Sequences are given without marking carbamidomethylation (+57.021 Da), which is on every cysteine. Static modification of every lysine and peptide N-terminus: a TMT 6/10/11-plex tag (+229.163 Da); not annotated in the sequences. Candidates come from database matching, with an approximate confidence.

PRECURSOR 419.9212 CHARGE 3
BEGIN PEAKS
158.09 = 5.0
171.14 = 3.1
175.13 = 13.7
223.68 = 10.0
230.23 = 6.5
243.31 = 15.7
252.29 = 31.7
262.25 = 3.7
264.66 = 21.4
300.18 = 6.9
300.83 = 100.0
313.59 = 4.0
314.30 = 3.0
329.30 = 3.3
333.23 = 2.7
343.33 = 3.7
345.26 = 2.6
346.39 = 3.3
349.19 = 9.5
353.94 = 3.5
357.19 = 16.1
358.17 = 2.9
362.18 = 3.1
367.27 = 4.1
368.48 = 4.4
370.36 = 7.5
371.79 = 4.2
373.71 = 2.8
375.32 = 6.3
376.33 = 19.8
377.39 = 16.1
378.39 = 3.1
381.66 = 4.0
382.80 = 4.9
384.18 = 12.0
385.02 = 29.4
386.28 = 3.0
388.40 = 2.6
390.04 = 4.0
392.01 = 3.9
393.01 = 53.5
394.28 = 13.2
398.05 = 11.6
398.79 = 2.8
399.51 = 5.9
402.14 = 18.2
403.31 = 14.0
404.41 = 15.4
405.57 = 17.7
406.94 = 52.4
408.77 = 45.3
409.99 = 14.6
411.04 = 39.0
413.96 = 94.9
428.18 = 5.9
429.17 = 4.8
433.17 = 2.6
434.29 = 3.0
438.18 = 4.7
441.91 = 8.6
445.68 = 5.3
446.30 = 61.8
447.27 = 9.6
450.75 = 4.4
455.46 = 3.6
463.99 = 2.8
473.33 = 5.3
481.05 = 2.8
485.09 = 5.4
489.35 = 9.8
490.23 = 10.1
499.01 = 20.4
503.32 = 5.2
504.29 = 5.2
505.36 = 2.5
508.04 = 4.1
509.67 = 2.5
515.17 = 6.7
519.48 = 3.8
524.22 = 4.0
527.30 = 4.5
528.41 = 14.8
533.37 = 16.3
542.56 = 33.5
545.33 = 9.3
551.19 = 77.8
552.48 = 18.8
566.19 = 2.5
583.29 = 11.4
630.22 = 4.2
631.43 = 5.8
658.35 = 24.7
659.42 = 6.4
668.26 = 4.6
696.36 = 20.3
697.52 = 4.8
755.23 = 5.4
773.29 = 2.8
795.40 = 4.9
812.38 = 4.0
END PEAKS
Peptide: VRDLVPSSR
Certainty: 99%
Monoisotopic mass: 1256.7404 Da
Mass error: +1.1 ppm
Cleavages seen: 8 of 8
Protein: Protein FAM234A (FAM234A, Q9H0X4)
Position in protein: 516-524
Observed mass: 1256.742 Da
Marked peaks:
y1: 175.13
y4^2: 223.68
b2^2: 243.31
y2: 262.25
b3^2: 300.83
b1: 329.30
y3: 349.19
b4^2: 357.19
b5^2: 406.94
precursor-H2O^3: 413.96
y4: 446.30
y4 M+1: 447.27
b7^2: 499.01
b8-H2O^2: 533.37
b8^2: 542.56
y5: 545.33
b3-NH3: 583.29
y6: 658.35
y6 M+1: 659.42

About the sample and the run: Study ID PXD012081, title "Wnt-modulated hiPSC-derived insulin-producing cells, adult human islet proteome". Taxonomy: Homo sapiens. Recorded for this sample: run type: fraction series; material: hiPSC-derived pancreatic endocrine cells and adult pancreatic islets (mixed in TMT pool); extract: basic pH reversed-phase peptide fraction. Digestion of the proteins employed trypsin. Acquired on Orbitrap Fusion with CID. MS2 resolution: low (0.5 m/z tolerance).